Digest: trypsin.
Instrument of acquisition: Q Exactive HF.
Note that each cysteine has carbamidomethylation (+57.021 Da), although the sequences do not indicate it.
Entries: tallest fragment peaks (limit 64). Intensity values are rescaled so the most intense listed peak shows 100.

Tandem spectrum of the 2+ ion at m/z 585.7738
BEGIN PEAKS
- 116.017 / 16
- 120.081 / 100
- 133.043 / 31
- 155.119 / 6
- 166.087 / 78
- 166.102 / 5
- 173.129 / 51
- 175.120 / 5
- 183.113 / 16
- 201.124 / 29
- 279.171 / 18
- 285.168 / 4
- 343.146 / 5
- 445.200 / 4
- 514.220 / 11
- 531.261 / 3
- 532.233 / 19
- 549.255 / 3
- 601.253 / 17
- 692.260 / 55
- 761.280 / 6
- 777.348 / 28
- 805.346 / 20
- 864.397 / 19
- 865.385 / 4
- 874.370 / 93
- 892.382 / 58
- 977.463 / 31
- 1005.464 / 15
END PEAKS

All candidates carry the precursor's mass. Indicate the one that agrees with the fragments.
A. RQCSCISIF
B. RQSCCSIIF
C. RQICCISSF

Best fit: A
The counts of b and y ions that match are 9 for A, 7 for B and 3 for C.

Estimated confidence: confident, 99%
Explained peaks:
166.09: y1
279.17: y2
285.17: b2
445.20: b3
532.23: b4
692.26: b5
805.35: b6
892.38: b7
1005.46: b8
514.22: b4-H2O
874.37: b7-H2O
777.35: a6
977.46: a8
173.13: internal IS-CO
183.11: internal IS-H2O
201.12: internal IS
120.08: immonium F
133.04: immonium C(cam)